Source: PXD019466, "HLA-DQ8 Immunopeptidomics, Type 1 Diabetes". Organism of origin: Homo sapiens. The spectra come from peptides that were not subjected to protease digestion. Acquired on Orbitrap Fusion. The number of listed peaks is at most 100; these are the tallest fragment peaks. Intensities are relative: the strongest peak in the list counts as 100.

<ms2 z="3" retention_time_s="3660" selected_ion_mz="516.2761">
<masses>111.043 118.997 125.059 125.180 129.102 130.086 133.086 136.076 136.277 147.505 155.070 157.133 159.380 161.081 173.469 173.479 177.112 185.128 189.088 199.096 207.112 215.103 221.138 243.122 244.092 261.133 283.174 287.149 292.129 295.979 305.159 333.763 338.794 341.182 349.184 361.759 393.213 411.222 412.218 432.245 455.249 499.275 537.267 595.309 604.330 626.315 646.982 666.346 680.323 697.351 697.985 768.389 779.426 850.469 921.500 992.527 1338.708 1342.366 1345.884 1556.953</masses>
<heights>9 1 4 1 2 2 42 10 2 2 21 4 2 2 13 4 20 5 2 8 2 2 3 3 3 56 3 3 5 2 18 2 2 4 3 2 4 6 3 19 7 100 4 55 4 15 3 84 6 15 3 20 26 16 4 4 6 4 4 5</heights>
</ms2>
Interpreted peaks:
432.245 → y4
595.309 → y5
666.346 → y6
779.426 → y7
850.469 → y8
921.500 → y9
626.315 → b6
697.351 → b7
768.389 → b8
129.102 → y1-H2O
130.086 → y1-NH3
537.267 → b5-H2O
680.323 → b7-NH3
157.133 → internal AI-CO
185.128 → internal AI
244.092 → internal NE
292.129 → internal AYG
341.182 → internal PTAA
412.218 → internal PTAAA
136.076 → Imm-Y
Peptide matches:
- INEPTAAAIAYGLDK (prob. 0.75)
- INEPTAAALAYGLDK (prob. 0.25)
I/L variants: identical fragment masses.